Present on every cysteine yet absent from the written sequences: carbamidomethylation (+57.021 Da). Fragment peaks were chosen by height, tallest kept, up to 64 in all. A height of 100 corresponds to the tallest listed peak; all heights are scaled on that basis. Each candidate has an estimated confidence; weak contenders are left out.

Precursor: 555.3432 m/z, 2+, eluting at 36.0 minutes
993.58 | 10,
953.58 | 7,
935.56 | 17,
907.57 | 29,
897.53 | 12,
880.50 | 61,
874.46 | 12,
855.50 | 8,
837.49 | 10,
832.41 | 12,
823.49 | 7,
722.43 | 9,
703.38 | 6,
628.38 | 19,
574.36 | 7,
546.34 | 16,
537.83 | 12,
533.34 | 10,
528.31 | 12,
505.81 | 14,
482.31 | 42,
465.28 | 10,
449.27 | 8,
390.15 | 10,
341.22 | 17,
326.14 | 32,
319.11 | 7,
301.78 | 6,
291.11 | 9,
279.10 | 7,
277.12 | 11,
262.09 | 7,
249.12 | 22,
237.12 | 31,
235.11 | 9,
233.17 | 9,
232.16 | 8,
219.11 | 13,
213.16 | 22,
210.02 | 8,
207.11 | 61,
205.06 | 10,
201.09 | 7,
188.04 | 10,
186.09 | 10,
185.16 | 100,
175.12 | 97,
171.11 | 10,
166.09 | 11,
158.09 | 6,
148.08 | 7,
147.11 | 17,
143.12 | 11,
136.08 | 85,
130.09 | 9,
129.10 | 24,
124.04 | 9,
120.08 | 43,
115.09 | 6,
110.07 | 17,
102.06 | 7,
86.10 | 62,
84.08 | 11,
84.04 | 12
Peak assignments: [(185.16, "a2"), (175.12, "y1"), (86.10, "immonium L/I"), (880.50, "y8-NH3"), (482.31, "y4"), (907.57, "a9"), (213.16, "b2"), (628.38, "b6"), (935.56, "b9"), (546.34, "prec-H2O++"), (505.81, "y9++"), (897.53, "y8"), (143.12, "internal IG-CO"), (465.28, "y4-NH3"), (171.11, "internal IG"), (993.58, "y9-NH3"), (722.43, "y6-NH3"), (449.27, "y8++"), (823.49, "y7-NH3"), (158.09, "y1-NH3")]
ID: VIGTTRPPLR
Reliability: 90%
Alternatives: nothing close
Mods: none
Calculated monoisotopic mass: 1108.6717 Da
Precursor error: +0.2 ppm
Intensity explained: 46%
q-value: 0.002
From protein: Retinol dehydrogenase (Rdh8, D3Z6W3)
Protein's organism: Mus musculus
Observed mass: 1108.672 Da
Stretches of unproven order: G3-R6, P7-L9

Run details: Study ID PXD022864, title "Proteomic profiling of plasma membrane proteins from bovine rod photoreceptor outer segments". Species listed for the study: Bos taurus and Mus musculus. The sample: material: retina serial section; section number: 3. Enzyme: trypsin. Tandem mass spectra were obtained on Q Exactive HF by means of HCD fragmentation.